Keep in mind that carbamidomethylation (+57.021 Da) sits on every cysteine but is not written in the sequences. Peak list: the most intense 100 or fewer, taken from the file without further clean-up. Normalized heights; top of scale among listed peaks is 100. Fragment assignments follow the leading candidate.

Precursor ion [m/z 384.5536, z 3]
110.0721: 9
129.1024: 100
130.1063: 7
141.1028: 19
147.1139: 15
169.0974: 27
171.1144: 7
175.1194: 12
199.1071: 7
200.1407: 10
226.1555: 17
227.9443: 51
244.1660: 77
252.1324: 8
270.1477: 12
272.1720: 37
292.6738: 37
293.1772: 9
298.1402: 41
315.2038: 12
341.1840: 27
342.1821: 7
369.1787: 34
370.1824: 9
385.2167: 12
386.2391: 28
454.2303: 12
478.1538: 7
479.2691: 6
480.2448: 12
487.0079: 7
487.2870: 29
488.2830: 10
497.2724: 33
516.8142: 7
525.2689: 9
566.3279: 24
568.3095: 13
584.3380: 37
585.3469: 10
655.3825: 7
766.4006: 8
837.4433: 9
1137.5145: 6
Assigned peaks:
* 147.1139 = y1 +K
* 244.1660 = y2 +P
* 315.2038 = y3 +A
* 386.2391 = y4 +A
* 487.2870 = y5 +T
* 584.3380 = y6 +P
* 292.6738 = y6^2
* 655.3825 = y7 +A
* 200.1407 = b2 +AK
* 497.2724 = b5 +PAE
* 568.3095 = b6 +A
* 766.4006 = b8 +PT
* 837.4433 = b9 +A
* 129.1024 = y1-18
* 226.1555 = y2-18
* 566.3279 = y6-18
* 479.2691 = b5-18
* 480.2448 = b5-17
* 141.1028 = int PA-28
* 169.0974 = int PA
* 171.1144 = int PT-28
* 199.1071 = int PT
* 252.1324 = int APT-18
* 270.1477 = int APT
* 298.1402 = int PAE
* 341.1840 = int APTA
* 369.1787 = int PAEA
* 130.1063 = y1-18 iso1
* 293.1772 = y6^2 iso1
* 370.1824 = int PAEA iso1
* 585.3469 = y6 iso1
Likeliest peptide: AKPAEAPTAAPK - 99%
PTMs: none
Chemical formula: C51H86N14O16
Theoretical neutral mass: 1150.6346 Da
Precursor mass error: +3.8 ppm
Intensity explained: 79%
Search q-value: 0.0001
Order taken from the database: A1-K2, P3-E5

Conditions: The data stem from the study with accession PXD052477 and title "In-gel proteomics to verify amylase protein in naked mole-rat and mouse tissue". The study covers Mus musculus and Heterocephalus glaber. Recorded for this sample: extract: in-gel tryptic digest. Cleavage enzyme: trypsin. How were the spectra acquired? On Orbitrap Exploris 480, using HCD.